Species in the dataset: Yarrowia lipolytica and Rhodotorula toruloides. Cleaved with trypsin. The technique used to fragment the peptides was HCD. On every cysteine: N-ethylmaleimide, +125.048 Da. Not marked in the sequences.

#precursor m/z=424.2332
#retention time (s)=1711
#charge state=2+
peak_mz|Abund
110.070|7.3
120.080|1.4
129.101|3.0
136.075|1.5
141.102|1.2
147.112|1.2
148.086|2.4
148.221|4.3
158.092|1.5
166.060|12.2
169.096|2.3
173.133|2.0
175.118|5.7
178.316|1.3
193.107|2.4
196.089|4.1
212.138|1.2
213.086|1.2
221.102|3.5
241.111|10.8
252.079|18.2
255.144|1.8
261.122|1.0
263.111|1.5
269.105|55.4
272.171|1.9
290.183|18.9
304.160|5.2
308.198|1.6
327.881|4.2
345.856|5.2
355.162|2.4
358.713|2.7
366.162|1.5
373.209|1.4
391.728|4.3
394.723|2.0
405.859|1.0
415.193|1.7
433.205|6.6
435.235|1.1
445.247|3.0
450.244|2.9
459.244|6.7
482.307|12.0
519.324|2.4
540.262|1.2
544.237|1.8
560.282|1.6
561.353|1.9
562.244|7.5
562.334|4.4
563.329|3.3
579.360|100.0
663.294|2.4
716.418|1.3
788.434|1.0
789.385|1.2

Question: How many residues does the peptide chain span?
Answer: Peptide length = 7 residues.

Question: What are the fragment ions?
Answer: imm. H = 110.070 | y1-NH3 = 158.092 | y1 = 175.118 | a2 = 241.111 | y2-NH3 = 255.144 | b2 = 269.105 | y2 = 272.171 | y5²⁺ = 290.183 | PPL internal = 308.198 | y6²⁺ = 358.713 | b3 = 366.162 | y4 = 482.307 | y5-NH3 = 562.334 | y5 = 579.360 | y6 = 716.418

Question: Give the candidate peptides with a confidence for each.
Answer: MHPPLPR
Est. probability: 99%
Another precursor seems to contribute: KPSHLPAGELTEEER/4 at m/z 423.97, with y2 = 304.160 | y3 = 433.205 | b4 = 450.244 | y4 = 562.244 | b5 = 563.329 | y5 = 663.294 | b8 = 788.434